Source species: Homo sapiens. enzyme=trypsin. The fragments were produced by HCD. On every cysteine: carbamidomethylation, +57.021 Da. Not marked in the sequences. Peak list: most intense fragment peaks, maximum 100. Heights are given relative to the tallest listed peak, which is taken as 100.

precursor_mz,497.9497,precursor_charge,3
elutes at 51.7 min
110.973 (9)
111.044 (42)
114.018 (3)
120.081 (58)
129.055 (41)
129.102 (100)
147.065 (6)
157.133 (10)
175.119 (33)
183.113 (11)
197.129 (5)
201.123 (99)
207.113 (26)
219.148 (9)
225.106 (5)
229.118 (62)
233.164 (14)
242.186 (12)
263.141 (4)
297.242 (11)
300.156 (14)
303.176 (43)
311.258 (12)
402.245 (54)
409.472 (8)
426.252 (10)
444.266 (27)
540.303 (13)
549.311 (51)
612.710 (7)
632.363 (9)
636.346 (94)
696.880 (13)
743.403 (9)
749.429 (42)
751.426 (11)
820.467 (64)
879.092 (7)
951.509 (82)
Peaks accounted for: 175.12: y1 +R | 303.18: y2 +Q | 402.25: y3 +V | 549.31: y4 +F | 636.35: y5 +S | 749.43: y6 +L | 820.47: y7 +A | 951.51: y8 +M | 540.30: y9++ +K | 632.36: y11++ +AL | 696.88: y12++ +E | 229.12: b2 +VE | 300.16: b3 +A | 743.40: b7 | 201.12: a2 | 242.19: int LK | 444.27: int ALKM | 120.08: imm. F
Interpretation: VEALKMALSFVQR
How sure: high
Modified residues: none
Elemental formula: C67H114N18O18S
Precursor mass error: -0.4 ppm
Share of listed intensity explained: 69%
Bonds covered: 12 of 12
From protein: COP9 signalosome complex subunit 1 (GPS1, Q13098)
Observed mass: 1490.827 Da